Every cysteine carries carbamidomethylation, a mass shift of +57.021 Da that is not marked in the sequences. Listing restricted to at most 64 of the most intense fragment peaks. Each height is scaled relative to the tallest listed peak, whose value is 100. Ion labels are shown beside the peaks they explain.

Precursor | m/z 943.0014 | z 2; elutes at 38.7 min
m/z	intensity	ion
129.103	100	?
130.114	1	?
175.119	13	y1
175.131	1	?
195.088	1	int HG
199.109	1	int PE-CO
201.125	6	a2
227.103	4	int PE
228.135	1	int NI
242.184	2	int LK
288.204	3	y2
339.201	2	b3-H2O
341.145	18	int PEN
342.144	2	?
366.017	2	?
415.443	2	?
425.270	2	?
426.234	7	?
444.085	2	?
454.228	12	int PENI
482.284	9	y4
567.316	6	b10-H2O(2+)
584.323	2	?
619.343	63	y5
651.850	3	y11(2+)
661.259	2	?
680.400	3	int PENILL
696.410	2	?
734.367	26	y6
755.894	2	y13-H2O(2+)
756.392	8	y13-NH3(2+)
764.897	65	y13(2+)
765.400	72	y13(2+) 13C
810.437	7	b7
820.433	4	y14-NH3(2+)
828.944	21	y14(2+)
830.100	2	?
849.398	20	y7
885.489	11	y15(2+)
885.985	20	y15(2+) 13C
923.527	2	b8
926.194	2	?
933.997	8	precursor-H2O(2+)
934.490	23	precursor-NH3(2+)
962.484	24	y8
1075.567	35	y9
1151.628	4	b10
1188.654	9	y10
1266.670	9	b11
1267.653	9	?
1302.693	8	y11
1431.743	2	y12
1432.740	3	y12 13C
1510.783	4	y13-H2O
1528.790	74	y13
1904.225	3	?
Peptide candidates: {"DLKPENILLDDHGHIR": "99%"}
Mods: none
Theoretical neutral mass: 1883.9854 Da
Source protein: G protein-coupled receptor kinase 6 (GRK6, P43250)
Taxon: Homo sapiens
Measured neutral mass: 1883.988 Da
Residues the ladder does not order: G13-H14

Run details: The sample comes from Homo sapiens. Digestion: trypsin. The method of fragmentation was HCD.